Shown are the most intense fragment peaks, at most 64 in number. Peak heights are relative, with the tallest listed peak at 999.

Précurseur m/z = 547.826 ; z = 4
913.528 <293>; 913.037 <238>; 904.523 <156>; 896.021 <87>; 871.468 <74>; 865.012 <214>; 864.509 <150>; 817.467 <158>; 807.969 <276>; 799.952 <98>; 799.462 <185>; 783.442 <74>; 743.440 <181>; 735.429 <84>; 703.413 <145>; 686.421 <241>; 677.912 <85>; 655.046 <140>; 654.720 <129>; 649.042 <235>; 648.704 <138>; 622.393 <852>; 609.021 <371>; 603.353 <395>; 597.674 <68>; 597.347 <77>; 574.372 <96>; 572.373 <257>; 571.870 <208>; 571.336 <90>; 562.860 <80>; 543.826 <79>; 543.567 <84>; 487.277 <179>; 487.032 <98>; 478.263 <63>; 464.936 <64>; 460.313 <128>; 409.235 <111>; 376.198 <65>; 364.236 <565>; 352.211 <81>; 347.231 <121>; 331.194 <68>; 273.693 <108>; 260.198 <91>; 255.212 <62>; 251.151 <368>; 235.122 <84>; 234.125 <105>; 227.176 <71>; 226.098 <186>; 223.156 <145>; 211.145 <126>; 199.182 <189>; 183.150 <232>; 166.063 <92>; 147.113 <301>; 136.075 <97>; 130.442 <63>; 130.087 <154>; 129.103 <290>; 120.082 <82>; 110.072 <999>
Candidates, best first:
#1 ILHPLENQTVRLGKELSLK (99%)
PTMs: none
Chemical formula: C98H170N28O28
Theoretical neutral mass: 2187.2739 Da
Explained intensity: 71%
Stretches of unproven order: V10-E15
Marked peaks: Imm-H (110.072), y1-H2O (129.103), y1-NH3 (130.087), y1 (147.113), internal PL-CO (183.150), a2 (199.182), internal PL (211.145), internal LH-CO (223.156), b2 (227.176), internal HP (235.122), internal LH (251.151), y2 (260.198), y3 (347.231), b6^2 (352.211), b3 (364.236), b7^2 (409.235), y4 (460.313), prec-NH3^4 (543.567), y10-H2O^2 (562.860), y10^2 (571.870), y10^2 M+1 (572.373), b5 (574.372), y16^3 (609.021), y11^2 (622.393), y17^3 (654.720), y12-NH3^2 (677.912), y12^2 (686.421), b6 (703.413), y13^2 (743.440), y14-NH3^2 (799.462), y14^2 (807.969), b7 (817.467), y15^2 (864.509), y15^2 M+1 (865.012), y16-NH3^2 (904.523), y16^2 (913.037)

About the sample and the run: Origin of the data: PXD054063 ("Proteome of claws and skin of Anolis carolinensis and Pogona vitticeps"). The study covers Anolis carolinensis and Pogona vitticeps. Experimental condition: material: back skin. Proteolytic enzyme: trypsin. Which instrument and fragmentation? Orbitrap Exploris 480 and HCD.